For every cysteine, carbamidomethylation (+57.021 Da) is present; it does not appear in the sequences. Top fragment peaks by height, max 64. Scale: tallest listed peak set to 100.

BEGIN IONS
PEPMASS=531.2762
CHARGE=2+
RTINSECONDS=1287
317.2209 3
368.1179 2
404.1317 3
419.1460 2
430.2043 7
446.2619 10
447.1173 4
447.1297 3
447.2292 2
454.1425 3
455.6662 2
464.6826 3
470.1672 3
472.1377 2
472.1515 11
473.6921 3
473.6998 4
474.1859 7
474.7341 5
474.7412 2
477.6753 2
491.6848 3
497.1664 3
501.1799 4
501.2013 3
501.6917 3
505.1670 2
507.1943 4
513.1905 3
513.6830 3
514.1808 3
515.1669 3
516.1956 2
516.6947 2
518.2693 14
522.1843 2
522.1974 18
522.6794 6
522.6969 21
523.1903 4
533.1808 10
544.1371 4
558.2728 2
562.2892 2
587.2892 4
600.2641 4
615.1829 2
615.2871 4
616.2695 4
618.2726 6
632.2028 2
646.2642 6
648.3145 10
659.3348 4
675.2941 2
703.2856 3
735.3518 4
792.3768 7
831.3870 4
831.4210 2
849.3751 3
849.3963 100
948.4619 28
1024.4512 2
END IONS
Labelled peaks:
m/z 317.2209: y3
m/z 446.2619: y4
m/z 648.3145: y6
m/z 735.3518: y7
m/z 792.3768: y8
m/z 849.3963: y9
m/z 948.4619: y10
m/z 474.7341: y10 2+
m/z 831.3870: y9-H2O
Rank 1: IVGGSSDEIGK
Confidence in the match: firm, 99%
Calculated mass: 1060.5401 Da | Precursor error: -2.1 ppm | Intensity explained: 42% | Bonds covered: 7 of 10 | Protein match: UDP-N-acetyl-D-mannosamine dehydrogenase (NEF87_004315, A0ABY6HWZ4) | Location: 185-195 | Protein's organism: Candidatus Lokiarchaeum | Residues the ladder does not order: S6-D7, I9-K11

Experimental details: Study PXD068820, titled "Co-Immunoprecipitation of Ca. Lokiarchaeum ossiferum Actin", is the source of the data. The sample originates from Candidatus Lokiarchaeum ossiferum. Recorded for this sample: material: formaldehyde-crosslinked cell lysate; treatment: IgG beads (control); extract: immunoprecipitation, on-bead digest. The peptides come from proteins digested with trypsin. Run on timsTOF HT.